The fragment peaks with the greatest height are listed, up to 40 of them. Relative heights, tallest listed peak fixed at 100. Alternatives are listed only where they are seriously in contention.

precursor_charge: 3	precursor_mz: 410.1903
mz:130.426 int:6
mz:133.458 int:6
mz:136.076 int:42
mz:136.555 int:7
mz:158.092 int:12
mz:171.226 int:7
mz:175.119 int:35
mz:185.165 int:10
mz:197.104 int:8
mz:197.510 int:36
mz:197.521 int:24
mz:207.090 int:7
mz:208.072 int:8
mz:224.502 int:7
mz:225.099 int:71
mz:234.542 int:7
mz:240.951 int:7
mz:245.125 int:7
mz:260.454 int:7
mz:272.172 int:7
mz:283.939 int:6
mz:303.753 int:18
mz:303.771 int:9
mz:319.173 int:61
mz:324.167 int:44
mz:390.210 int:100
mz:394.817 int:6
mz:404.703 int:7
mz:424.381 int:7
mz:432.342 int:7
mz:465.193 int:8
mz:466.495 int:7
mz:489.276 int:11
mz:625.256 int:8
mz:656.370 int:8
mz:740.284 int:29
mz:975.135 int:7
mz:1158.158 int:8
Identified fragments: 175.119 y_1 +R, 319.173 y_3 +GS, 390.210 y_4 +A, 489.276 y_5 +V, 225.099 b_2 +SH, 324.167 b_3 +V, 625.256 b_6 +EDG, 740.284 b_7 +D, 158.092 y_1-NH3, 245.125 y_2-NH3, 207.090 b_2-H2O, 197.104 a_2
Potential peptides:
1. SHVEDGDVAGSR, probability 0.99
Elemental formula: C48H77N17O21 | Calculated monoisotopic mass: 1227.5480 Da | Matched intensity: 58% | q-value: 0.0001 | From protein: Ribosome-binding protein 1 (RRBP1, F7D6P8) | Position in protein: 1284-1295

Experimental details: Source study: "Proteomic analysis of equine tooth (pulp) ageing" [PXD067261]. The material is from Equus caballus. Label-free proteomics of horse cheek tooth dental pulp to characterise protein changes with ageing and dental disease. Teeth came from mature adult, old healthy and diseased (apical infection) horses, with old healthy teeth as age-matched controls for disease. The sample: material: dental pulp of cheek tooth; extract: guanidine hydrochloride extract. Proteolysis: trypsin. Data acquired on Q Exactive HF.